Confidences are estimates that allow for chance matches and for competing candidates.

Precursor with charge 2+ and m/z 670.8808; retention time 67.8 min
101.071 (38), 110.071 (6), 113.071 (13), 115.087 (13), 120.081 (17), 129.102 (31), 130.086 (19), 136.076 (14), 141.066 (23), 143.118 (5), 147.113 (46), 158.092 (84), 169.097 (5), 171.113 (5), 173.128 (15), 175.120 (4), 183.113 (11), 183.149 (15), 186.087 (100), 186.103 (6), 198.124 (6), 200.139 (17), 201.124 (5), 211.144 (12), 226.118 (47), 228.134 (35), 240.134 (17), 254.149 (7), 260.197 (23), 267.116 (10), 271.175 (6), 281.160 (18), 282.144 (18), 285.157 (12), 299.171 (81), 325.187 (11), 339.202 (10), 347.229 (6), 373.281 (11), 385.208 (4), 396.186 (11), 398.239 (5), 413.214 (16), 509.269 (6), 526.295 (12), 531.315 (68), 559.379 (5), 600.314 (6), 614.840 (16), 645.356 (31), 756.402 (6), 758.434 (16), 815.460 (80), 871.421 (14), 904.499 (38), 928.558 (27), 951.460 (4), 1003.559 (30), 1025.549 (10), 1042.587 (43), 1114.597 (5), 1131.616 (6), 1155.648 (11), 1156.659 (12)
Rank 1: NALNLGLNPSSIK
Confidence: 99%
Modifications: none; Formula: C58H101N17O19; Monoisotopic mass: 1339.7460 Da; Explained intensity: 64%; Bond coverage: 10 of 12; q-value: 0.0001; Neutral mass: 1339.747 Da
Marked peaks: 147.113 (y1); 260.197 (y2); 347.229 (y3); 531.315 (y5); 645.356 (y6); 758.434 (y7); 815.460 (y8); 1042.587 (y10); 186.087 (b2); 299.171 (b3); 413.214 (b4); 526.295 (b5); 129.102 (y1-H2O); 130.086 (y1-NH3); 281.160 (b3-H2O); 282.144 (b3-NH3); 396.186 (b4-NH3); 509.269 (b5-NH3); 158.092 (a2); 271.175 (a3); 143.118 (internal LG-CO); 171.113 (internal LG); 173.128 (internal SI-CO); 183.113 (internal SI-H2O); 200.139 (internal LN-CO); 201.124 (internal SI); 228.134 (internal LN); 285.157 (internal NLG); 325.187 (internal LNP); 385.208 (internal PSSI); 398.239 (internal LNLG)
Likely co-fragmented peptide: LPQVSEESVLLK, 2+, precursor 671.38. Ions: 211.144 (b2); 339.202 (b3); 373.281 (y3); 559.379 (y5); 904.499 (y8)

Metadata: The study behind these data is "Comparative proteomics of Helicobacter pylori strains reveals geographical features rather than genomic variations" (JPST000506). The sample: organism: Helicobacter pylori. The proteins had been digested by trypsin.